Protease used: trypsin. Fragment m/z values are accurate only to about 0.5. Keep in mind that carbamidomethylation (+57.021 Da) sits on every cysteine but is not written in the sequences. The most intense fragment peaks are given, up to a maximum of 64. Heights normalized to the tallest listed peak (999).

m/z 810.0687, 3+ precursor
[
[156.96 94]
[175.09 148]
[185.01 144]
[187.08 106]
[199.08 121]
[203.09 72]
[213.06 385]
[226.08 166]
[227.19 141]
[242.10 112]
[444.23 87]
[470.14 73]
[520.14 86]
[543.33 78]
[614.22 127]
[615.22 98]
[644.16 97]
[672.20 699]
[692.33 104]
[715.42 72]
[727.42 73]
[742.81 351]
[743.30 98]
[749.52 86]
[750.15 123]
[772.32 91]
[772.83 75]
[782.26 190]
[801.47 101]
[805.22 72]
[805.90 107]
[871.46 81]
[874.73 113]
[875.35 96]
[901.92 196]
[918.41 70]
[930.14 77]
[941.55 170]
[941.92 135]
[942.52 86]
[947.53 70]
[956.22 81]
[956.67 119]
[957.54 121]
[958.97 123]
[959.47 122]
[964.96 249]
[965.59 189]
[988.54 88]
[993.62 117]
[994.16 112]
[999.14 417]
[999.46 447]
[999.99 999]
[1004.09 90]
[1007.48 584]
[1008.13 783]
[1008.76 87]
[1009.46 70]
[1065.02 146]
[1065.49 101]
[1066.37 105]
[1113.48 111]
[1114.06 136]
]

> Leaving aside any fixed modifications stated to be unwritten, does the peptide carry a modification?
Nope.

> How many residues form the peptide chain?
Peptide length = 22 residues.

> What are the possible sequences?
SDPDPNCVDRPVEGYLAVAVVR [99%]

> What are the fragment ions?
156.96 (y1-H2O), 175.09 (y1), 185.01 (b2-H2O), 187.08 (y3^2), 203.09 (b2), 444.23 (y4), 543.33 (y5), 614.22 (y6), 672.20 (y18^3), 715.42 (y13^2), 727.42 (y7), 742.81 (y20^3), 772.32 (y14^2), 901.92 (y16^2), 947.53 (y9), 958.97 (y17^2), 999.99 (b9), 1007.48 (y18^2), 1065.02 (y19^2), 1113.48 (y20^2)